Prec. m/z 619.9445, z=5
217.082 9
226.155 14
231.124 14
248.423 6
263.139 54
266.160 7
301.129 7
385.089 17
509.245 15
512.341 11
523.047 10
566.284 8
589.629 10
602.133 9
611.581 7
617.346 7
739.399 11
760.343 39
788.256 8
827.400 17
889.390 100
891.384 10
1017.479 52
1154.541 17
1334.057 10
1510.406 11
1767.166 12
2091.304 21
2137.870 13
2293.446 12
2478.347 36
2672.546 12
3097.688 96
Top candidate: RKARRKLIYEKAKHYHKEYRQMY
Match confidence: 90%
Not ruled out: nothing close
Explained intensity: 38%; Protein: Large ribosomal subunit protein uL30 (RPL7, P18124); Species: Homo sapiens; Precursor neutral mass: 3094.686 Da
Peak identities: 760.343: y5+ | 889.390: y6+ +E | 1017.479: y7+ +K | 509.245: y7++ | 1154.541: y8+ +H | 827.400: y12++ | 512.341: b4+ | 566.284: KHYH internal

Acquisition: Organism(s): Homo sapiens. Data were acquired on peptides that had not been treated with a protease. The data come from Q Exactive HF.